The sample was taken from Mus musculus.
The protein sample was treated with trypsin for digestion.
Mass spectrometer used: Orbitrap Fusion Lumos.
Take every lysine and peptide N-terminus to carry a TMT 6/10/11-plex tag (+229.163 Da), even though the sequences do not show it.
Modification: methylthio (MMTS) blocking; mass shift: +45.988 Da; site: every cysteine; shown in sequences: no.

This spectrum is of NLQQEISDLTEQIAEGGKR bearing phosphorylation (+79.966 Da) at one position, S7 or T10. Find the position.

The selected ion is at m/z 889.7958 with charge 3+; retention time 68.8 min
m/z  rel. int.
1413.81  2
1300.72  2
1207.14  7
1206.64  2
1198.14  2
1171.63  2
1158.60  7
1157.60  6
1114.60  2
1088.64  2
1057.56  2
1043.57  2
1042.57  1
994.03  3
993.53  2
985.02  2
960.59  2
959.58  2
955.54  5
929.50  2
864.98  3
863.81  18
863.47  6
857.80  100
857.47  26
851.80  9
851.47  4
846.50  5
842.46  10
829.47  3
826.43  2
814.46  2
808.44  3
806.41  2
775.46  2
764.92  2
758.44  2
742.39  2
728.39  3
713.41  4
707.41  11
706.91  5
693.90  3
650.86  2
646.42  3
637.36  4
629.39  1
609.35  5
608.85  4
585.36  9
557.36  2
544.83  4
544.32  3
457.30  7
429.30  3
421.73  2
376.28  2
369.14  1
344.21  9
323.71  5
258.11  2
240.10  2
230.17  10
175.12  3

Site = T10; peptide = NLQQEISDLT[Phospho]EQIAEGGKR. Looking at b7 at 1042.57 and b8 at 1157.60, the match is with T10, not with S7.

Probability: 99%
Interpreted peaks: {"175.12": "y1", "646.42": "y4", "323.71": "y4^2", "775.46": "y5", "846.50": "y6", "959.58": "y7", "544.32": "y8^2", "608.85": "y9^2", "344.21": "b1", "457.30": "b2", "585.36": "b3", "713.41": "b4", "842.46": "b5", "955.54": "b6", "1042.57": "b7", "1157.60": "b8", "629.39": "y4-NH3", "758.44": "y5-NH3", "829.47": "y6-NH3", "706.91": "y11-H3PO4^2", "1198.14": "b18-H3PO4^2", "429.30": "a2", "557.36": "a3", "814.46": "a5", "240.10": "internal-AEG-H2O", "258.11": "internal-AEG", "230.17": "cleaved tag", "544.83": "y8^2 13C", "609.35": "y9^2 13C", "1158.60": "b8 13C"}